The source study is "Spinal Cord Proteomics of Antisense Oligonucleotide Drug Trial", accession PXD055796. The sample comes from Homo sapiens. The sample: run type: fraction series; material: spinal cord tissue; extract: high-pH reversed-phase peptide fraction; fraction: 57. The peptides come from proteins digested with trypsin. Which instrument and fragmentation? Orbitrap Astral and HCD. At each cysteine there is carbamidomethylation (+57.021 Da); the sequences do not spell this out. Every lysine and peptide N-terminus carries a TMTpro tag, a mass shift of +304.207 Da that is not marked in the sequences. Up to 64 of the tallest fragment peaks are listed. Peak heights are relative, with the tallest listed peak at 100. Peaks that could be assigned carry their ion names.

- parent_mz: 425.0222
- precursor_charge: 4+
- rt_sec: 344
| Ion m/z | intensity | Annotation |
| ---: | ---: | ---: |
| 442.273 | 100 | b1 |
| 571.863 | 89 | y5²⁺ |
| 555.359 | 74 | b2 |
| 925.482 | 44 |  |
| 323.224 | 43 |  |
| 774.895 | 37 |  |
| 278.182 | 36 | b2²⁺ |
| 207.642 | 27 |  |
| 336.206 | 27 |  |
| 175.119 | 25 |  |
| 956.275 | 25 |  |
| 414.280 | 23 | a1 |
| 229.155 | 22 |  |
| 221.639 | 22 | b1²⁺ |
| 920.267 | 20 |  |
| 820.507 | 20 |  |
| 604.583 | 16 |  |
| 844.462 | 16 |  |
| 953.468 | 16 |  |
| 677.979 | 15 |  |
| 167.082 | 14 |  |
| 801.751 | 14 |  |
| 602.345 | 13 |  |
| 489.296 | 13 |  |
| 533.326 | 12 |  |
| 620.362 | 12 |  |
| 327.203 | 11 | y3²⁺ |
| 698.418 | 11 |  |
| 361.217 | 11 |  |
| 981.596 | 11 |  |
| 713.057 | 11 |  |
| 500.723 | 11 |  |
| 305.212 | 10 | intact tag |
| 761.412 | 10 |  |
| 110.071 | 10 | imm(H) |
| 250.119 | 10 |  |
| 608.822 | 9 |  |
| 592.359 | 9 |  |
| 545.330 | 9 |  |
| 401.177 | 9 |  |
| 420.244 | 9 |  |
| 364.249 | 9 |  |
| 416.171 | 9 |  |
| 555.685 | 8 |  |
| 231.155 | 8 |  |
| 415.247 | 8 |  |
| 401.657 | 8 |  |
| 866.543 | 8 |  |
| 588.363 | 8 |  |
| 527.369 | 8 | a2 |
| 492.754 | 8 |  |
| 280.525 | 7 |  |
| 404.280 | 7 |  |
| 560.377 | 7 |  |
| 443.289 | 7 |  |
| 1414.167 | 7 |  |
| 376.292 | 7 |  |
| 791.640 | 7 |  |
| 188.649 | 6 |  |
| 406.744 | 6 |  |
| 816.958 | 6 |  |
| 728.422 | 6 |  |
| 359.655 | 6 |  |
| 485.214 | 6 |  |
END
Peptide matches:
- HIKGAMK (likely)
Measured neutral mass: 1696.060 Da